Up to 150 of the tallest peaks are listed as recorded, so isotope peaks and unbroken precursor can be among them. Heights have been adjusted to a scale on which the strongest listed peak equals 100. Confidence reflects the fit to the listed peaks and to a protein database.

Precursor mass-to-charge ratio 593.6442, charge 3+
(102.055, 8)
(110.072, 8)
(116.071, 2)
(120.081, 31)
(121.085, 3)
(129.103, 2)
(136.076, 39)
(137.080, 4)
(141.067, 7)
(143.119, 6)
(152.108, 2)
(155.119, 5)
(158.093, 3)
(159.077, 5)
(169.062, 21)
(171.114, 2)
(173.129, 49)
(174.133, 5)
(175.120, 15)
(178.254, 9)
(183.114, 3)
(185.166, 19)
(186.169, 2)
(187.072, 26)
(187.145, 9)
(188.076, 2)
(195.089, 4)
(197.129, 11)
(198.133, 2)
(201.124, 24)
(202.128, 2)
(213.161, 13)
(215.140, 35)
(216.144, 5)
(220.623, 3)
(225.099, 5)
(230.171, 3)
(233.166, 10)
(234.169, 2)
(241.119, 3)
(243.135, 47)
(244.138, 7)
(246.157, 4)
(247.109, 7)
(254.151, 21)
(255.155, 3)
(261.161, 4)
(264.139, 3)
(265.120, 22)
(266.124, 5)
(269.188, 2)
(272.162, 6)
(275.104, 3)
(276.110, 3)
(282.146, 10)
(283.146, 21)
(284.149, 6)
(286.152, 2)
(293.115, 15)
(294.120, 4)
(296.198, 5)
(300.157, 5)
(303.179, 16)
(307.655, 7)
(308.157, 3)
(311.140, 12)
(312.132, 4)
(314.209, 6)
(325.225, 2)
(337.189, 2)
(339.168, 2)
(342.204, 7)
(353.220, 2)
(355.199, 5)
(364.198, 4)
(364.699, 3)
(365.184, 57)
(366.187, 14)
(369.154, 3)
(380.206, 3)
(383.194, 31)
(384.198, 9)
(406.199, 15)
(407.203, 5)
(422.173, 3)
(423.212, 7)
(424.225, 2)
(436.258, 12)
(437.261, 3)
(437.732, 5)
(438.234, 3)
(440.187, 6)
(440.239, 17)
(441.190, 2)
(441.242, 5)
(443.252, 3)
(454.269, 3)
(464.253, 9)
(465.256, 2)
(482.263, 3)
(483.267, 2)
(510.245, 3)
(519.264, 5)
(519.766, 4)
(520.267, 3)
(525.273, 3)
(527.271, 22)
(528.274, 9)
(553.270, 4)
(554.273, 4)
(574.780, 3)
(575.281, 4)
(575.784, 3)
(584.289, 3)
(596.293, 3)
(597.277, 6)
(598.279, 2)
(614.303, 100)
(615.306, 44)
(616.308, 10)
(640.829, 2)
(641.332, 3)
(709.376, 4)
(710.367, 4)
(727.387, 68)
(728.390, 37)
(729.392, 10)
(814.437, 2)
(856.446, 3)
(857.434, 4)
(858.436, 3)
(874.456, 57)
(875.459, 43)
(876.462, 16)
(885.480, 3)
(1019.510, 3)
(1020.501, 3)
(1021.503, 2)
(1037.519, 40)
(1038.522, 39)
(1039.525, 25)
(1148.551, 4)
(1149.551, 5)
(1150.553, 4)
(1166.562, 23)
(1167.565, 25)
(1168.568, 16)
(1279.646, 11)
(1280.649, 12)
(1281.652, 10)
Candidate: EGLTVLEYFISSHGAR [high, 99%]
Mods: none; Formula: C80H123N21O25; Calculated monoisotopic mass: 1777.8999 Da; Matched intensity: 87%; From protein: DNA-directed RNA polymerase subunit beta' (rpoC, Q250N9); Position in protein: 731-746; Measured neutral mass: 1777.911 Da; Order not shown by the fragments: E1-G2, T4-V5
Matched peaks: y1 175.120, y2 246.157, y3 303.179, y4 440.239, y4^2 220.623, y5 527.271, y5^2 264.139, y6 614.303, y6^2 307.655, y7 727.387, y7^2 364.198, y8 874.456, y8^2 437.732, y9 1037.519, y9^2 519.264, y10 1166.562, y11 1279.646, b2 187.072, b3 300.157, y1-NH3 158.093, y3-NH3 286.152, y4-NH3 423.212, y5-NH3 510.245, y6-H2O 596.293, y6-NH3 597.277, y7-H2O 709.376, y7-NH3 710.367, y8-H2O 856.446, y8-NH3 857.434, y9-H2O 1019.510, y9-NH3 1020.501, y10-H2O 1148.551, y10-H2O^2 574.780, b2-H2O 169.062, b3-H2O 282.146, b4-H2O 383.194, b5-H2O 482.263, a1 102.055, a2 159.077, a3 272.162, GL-CO internal 143.119, GL internal 171.114, TV-CO internal 173.129, TV-H2O internal 183.114, VL-CO internal 185.166, LT-CO internal 187.145, HG internal 195.089, LT-H2O internal 197.129, TV internal 201.124, VL internal 213.161, LT internal 215.140, SH internal 225.099, FI-CO internal 233.166, LE internal 243.135, FI internal 261.161, EY-CO internal 265.120, HGA internal 266.124, EY-H2O internal 275.104, YF-CO internal 283.146, EY internal 293.115, SSH-H2O internal 294.120, LTV-H2O internal 296.198, YF internal 311.140, SSH internal 312.132, LTV internal 314.209, VLE internal 342.204, SSHG internal 369.154, LEY internal 406.199, EYF-H2O internal 422.173, YFI internal 424.225, EYF internal 440.187, TVLE internal 443.252, LEYF internal 553.270, imm(H) 110.072, imm(F) 120.081, imm(Y) 136.076, imm(F) M+1 121.085, imm(Y) M+1 137.080, TV-CO internal M+1 174.133, VL-CO internal M+1 186.169, b2 M+1 188.076, LT-H2O internal M+1 198.133, TV internal M+1 202.128, LT internal M+1 216.144, FI-CO internal M+1 234.169, LE internal M+1 244.138, YF-CO internal M+1 284.149, y6^2 M+1 308.157, y7^2 M+1 364.699, b4-H2O M+1 384.198, LEY internal M+1 407.203, y8^2 M+1 438.234, EYF internal M+1 441.190, y4 M+1 441.242, b5-H2O M+1 483.267, y9^2 M+1 519.766, y9^2 M+2 520.267, y5 M+1 528.274, y10-H2O^2 M+1 575.281, y10-H2O^2 M+2 575.784, y6-NH3 M+1 598.279, y6 M+1 615.306, y6 M+2 616.308, y7 M+1 728.390, y7 M+2 729.392, y8-NH3 M+1 858.436, y8 M+1 875.459, y8 M+2 876.462, y9-NH3 M+1 1021.503, y9 M+1 1038.522, y9 M+2 1039.525, y10-H2O M+1 1149.551, y10-H2O M+2 1150.553, y10 M+1 1167.565, y10 M+2 1168.568, y11 M+1 1280.649, y11 M+2 1281.652

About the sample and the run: Species sampled: Desulfitobacterium hafniense DCB-2. Experimental condition: strain: DCB-2; material: cells; extract: OFF-Gel peptide fraction; fraction: 05. Cleavage enzyme: trypsin. Fragmentation by HCD; spectra measured on Orbitrap Fusion Lumos.